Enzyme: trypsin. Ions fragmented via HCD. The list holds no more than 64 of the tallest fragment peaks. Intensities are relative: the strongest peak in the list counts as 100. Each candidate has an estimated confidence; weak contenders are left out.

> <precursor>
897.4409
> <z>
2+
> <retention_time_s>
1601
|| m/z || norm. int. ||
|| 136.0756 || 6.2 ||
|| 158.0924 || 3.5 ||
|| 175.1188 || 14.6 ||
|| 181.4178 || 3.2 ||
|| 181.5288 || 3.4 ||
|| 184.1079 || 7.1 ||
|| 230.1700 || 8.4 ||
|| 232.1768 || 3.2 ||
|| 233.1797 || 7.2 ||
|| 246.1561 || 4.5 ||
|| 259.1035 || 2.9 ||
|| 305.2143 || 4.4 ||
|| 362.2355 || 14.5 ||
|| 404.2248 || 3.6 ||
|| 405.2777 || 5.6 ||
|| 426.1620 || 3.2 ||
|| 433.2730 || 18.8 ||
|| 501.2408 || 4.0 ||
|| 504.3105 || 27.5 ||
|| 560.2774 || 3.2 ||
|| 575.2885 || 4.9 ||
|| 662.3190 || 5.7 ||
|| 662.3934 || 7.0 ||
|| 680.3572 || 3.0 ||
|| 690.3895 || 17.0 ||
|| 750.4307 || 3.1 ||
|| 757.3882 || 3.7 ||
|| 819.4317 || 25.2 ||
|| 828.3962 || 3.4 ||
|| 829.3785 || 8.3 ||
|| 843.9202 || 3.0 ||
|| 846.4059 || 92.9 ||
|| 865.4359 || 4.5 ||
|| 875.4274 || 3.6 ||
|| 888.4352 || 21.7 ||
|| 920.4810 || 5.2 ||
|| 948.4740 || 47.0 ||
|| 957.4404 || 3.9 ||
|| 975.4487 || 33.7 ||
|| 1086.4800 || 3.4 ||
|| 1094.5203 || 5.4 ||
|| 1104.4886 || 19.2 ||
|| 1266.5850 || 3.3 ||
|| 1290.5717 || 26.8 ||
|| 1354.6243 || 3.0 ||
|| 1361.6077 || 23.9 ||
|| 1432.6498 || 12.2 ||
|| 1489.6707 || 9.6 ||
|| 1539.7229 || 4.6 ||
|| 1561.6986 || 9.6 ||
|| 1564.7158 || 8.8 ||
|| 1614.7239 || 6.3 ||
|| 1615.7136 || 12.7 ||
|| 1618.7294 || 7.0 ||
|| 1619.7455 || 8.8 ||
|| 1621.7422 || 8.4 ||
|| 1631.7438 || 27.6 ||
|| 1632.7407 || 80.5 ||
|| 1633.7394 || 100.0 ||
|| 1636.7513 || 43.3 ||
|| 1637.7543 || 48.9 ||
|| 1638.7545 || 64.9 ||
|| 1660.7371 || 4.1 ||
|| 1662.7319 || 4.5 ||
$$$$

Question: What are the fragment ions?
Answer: y(9) = 846.4059 | b(6) = 948.4740 | y(10) = 975.4487 | b(3) = 504.3105 | y(12) = 1290.5717 | b(5) = 819.4317 | y(13) = 1361.6077 | prec-H2O 2+ = 888.4352 | y(11) = 1104.4886 | b(2) = 433.2730 | b(4) = 690.3895 | y(1) = 175.1188 | b(1) = 362.2355 | y(14) = 1432.6498 | y(9)-NH3 = 829.3785 | a(4) = 662.3934 | y(7) = 662.3190 | a(2) = 405.2777 | a(6) = 920.4810 | y(6) = 575.2885 | y(2) = 246.1561 | intact tag = 305.2143 | y(5)-NH3 = 501.2408 | y(10)-H2O = 957.4404 | y(4) = 404.2248 | y(1)-NH3 = 158.0924 | y(11)-H2O = 1086.4800 | y(9)-H2O = 828.3962 | int. SGN = 259.1035

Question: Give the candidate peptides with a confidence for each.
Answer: [TMTpro]-GAAWEEPSSGNGTAR (confidence 99%)

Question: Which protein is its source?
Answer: Protein RCC2 (Rcc2, Q8BK67), residues 6 to 20.

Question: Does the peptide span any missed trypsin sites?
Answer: No, none.

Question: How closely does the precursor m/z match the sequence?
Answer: Calc. m/z 897.4405, error +0.4 ppm.

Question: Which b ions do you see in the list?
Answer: b1, b2, b3, b4, b5 and b6.